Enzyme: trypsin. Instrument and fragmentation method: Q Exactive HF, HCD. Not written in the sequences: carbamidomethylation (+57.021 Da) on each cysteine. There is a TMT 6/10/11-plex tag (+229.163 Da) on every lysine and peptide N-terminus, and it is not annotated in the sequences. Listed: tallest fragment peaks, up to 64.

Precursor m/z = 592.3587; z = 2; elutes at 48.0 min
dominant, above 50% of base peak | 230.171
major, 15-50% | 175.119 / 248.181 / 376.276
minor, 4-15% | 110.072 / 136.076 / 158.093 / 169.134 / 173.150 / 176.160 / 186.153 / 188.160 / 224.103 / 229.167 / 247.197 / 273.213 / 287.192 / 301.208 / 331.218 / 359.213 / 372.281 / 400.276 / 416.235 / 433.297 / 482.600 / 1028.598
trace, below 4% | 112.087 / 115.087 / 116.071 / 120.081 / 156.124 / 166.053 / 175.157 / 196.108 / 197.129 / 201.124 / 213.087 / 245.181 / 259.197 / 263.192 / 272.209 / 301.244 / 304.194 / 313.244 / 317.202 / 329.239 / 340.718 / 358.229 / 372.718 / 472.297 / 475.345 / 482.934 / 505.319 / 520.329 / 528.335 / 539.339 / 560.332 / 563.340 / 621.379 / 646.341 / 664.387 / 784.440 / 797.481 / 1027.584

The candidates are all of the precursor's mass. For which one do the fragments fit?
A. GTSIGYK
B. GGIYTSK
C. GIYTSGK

C: GIYTSGK.

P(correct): 98%
Peaks accounted for: 376.276 = y1, 433.297 = y2, 520.329 = y3, 621.379 = y4, 784.440 = y5, 287.192 = b1, 400.276 = b2, 563.340 = b3, 664.387 = b4, 259.197 = a1, 372.281 = a2, 136.076 = immonium Y, 230.171 = cleaved tag